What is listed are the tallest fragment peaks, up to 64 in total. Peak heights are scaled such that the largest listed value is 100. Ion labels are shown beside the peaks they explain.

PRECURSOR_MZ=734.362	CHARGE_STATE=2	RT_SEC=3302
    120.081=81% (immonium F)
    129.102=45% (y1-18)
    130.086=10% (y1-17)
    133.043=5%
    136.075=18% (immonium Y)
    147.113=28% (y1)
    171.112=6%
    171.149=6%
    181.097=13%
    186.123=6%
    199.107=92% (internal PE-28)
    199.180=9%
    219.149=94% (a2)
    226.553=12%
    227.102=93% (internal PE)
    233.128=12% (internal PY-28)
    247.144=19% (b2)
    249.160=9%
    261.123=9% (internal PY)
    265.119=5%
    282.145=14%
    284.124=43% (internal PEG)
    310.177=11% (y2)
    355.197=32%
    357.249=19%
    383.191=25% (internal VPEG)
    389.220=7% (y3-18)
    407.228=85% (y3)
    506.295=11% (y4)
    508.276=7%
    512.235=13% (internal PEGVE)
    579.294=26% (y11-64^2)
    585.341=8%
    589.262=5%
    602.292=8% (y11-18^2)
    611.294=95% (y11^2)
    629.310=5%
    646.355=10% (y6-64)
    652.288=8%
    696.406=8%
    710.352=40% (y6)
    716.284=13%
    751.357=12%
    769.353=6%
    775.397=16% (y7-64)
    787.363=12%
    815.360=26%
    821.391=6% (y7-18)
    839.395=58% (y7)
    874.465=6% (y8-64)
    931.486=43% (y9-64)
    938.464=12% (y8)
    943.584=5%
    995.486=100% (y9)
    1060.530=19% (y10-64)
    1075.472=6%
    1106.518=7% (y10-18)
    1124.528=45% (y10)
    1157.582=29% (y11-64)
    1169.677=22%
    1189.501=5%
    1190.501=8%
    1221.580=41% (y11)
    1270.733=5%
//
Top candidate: FVPEGVEGM[+15.9949]VPYK
Conf.: very high
Competing matches: n/a
Calculated monoisotopic mass: 1466.7116 Da
Explained intensity: 81%
Source protein: Inosine-5'-monophosphate dehydrogenase (guaB, H9UAF1)
Position in protein: 428-440

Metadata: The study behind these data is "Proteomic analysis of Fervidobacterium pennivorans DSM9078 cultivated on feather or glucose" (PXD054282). Biological source: Fervidobacterium pennivorans DSM 9078. Cleavage enzyme: trypsin. Data acquired on Orbitrap Exploris 480.